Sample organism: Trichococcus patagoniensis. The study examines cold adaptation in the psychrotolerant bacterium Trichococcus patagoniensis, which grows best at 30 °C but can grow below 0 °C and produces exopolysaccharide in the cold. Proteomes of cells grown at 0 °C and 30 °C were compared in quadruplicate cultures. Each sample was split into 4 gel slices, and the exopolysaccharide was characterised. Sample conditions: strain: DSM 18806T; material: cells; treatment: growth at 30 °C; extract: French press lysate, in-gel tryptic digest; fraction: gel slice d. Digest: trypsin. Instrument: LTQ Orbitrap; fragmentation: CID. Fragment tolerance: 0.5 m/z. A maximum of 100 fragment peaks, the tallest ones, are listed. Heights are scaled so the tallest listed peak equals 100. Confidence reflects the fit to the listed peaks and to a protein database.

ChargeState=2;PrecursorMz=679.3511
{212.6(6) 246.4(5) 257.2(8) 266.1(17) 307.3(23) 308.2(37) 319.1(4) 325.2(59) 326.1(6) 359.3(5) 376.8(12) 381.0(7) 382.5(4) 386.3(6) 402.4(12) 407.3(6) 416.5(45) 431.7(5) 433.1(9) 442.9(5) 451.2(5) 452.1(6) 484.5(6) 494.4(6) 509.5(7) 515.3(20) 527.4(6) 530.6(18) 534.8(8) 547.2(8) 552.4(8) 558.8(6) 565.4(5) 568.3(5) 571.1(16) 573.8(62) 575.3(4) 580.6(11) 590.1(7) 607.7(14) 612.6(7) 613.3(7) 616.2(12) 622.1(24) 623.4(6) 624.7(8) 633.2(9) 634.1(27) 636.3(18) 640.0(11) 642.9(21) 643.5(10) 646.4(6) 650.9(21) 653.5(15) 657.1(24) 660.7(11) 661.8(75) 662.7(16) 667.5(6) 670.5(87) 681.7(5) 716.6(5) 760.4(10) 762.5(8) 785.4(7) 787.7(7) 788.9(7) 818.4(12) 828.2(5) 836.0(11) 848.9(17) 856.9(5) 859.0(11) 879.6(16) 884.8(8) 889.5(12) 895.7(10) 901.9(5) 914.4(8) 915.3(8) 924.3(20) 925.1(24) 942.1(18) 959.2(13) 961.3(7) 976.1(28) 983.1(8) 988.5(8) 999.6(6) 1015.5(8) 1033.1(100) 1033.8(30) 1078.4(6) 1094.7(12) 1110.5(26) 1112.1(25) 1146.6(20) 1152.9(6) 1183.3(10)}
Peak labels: y10+ (1033.1) | parent-H2O++ (670.5) | y11++ (573.8) | b3+ (325.2) | y4+ (416.5) | b3-NH3+ (308.2) | b9-H2O+ (924.3) | y11+ (1146.6) | y5+ (515.3) | y8+ (889.5) | y7+ (760.4) | y10-H2O+ (1015.5) | y6+ (646.4) | b5-NH3+ (452.1) | y3+ (359.3) | b5-H2O+ (451.2)
Candidates, best first:
#1 NPIGSENMVGLAR: secure
Modified residues: none; Chemical formula: C56H96N18O19S; Theoretical neutral mass: 1356.6820 Da; Error: +4.2 ppm; Matched intensity: 34%; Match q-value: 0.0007; Source protein: Adenylosuccinate lyase (C8U37_11340, A0A2T5IIG7); Organism: Trichococcus patagoniensis